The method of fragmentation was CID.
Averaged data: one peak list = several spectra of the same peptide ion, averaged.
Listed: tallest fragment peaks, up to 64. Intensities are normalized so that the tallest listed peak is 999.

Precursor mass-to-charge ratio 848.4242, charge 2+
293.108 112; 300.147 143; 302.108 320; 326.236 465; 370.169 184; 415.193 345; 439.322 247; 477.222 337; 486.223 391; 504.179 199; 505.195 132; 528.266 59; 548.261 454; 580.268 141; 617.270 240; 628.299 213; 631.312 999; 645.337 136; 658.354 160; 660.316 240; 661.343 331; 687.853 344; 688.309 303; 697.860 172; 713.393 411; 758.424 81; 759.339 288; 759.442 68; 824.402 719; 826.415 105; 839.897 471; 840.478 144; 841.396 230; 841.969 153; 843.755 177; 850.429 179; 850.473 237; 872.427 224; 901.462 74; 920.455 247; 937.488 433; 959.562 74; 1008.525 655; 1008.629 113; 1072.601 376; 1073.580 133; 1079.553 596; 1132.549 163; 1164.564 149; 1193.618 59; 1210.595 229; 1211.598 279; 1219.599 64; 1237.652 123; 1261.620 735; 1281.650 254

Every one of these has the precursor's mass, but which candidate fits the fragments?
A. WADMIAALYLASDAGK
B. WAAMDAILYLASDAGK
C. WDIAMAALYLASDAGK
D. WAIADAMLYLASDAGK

WDIAMAALYLASDAGK, labeled C. Matched b and y ion counts: 13 for A, 8 for B, 18 for C and 9 for D.

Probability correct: 99%
Peaks accounted for: 300.147 DIA internal, 302.108 b2, 415.193 b3, 477.222 y5, 486.223 b4, 548.261 y6, 617.270 b5, 660.316 a6, 661.343 y7, 688.309 b6, 697.860 y14++, 759.339 b7, 824.402 y8, 839.897 precursor-NH3++, 872.427 b8, 920.455 y9-NH3, 937.488 y9, 1008.525 y10, 1079.553 y11, 1210.595 y12, 1211.598 y12 isotope, 1219.599 b11, 1281.650 y13